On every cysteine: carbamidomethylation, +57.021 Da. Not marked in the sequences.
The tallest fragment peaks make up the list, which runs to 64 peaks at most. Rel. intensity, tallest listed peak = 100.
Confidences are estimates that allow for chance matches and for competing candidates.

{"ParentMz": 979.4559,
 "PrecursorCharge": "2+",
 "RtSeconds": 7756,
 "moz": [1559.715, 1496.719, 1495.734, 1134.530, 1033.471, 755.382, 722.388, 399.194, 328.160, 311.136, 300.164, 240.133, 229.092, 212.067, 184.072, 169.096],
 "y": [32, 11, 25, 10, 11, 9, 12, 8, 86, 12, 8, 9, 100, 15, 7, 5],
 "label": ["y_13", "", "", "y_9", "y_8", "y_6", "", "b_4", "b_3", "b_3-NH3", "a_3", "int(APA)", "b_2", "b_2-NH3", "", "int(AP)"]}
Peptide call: NNVAPAAWTYDNIAYM(ox)K
P(correct): 90%
Competing matches: none close
Modified residues: oxidation on M16
Error: -3.4 ppm
Matched intensity: 85%
Backbone bonds with an ion: 6 of 16
Precursor neutral mass: 1956.897 Da
Residues whose order the peaks leave open: P5-W8, Y10-D11, N12-K17

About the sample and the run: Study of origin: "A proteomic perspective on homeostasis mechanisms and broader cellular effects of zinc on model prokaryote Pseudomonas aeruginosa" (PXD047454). Derived from Pseudomonas aeruginosa PAO1. Sample conditions: material: cells; medium: M9 minimal medium; time: 16 h (mid-log phase). Digestion of the proteins employed trypsin. Instrument of acquisition: Q Exactive.